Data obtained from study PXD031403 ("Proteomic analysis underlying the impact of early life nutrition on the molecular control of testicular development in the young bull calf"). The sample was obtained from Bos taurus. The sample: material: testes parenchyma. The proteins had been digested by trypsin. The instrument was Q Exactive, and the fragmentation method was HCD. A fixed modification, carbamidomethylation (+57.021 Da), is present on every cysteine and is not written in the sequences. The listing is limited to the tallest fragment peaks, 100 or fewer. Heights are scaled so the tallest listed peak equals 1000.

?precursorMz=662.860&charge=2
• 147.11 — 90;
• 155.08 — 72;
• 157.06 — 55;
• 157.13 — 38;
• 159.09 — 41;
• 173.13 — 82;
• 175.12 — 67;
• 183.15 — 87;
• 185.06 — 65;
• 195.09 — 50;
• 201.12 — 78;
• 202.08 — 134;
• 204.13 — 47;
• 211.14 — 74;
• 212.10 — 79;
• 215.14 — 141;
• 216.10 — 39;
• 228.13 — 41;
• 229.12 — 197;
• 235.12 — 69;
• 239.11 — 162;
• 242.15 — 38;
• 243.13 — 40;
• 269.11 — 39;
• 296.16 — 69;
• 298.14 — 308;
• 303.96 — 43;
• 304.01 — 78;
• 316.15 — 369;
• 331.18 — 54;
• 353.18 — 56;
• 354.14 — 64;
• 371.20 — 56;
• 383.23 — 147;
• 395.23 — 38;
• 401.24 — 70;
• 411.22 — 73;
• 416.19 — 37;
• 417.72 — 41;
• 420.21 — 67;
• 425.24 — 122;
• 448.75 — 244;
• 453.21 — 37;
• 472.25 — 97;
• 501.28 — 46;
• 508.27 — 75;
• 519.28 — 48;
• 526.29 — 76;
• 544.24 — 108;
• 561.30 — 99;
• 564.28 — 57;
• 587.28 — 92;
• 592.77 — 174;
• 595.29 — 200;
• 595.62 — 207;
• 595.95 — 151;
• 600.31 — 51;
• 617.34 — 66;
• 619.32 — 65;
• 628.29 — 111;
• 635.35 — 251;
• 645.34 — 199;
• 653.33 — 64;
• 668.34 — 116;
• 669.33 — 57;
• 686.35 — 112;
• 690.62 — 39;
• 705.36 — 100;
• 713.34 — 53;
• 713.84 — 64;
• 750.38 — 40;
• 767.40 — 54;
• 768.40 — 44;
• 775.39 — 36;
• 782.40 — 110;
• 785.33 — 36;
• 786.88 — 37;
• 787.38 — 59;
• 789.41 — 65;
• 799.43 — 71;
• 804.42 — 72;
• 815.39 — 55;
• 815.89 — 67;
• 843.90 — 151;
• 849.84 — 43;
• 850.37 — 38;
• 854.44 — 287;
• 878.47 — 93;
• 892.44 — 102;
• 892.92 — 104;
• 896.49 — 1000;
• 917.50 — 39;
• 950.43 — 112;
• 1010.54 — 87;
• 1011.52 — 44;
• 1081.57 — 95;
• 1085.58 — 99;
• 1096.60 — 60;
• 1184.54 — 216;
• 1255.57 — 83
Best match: LDSLPLVDTHSK
Chance of being right: 99%
Calculated monoisotopic mass: 1323.7034 Da
Intensity explained: 35%
From protein: Vimentin (VIM, P48616)
Location: 428-439
Taxon: Bos taurus
Observed mass: 1323.705 Da
Specificity: one end was not made by the enzyme
Residues the ladder does not order: L1-D2, H10-S11
Fragment annotation: 147.11 = y(1), 201.12 = a(2), 229.12 = b(2), 298.14 = b(3)-H2O, 316.15 = b(3), 354.14 = DTH internal, 371.20 = y(3), 411.22 = b(4)-H2O, 425.24 = PLVD internal, 448.75 = y(8)++, 453.21 = VDTH internal, 472.25 = y(4), 508.27 = b(5)-H2O, 526.29 = b(5), 587.28 = y(5), 668.34 = y(6)-H2O, 686.35 = y(6), 782.40 = y(7)-NH3, 799.43 = y(7), 878.47 = y(8)-H2O, 896.49 = y(8), 1096.60 = y(10)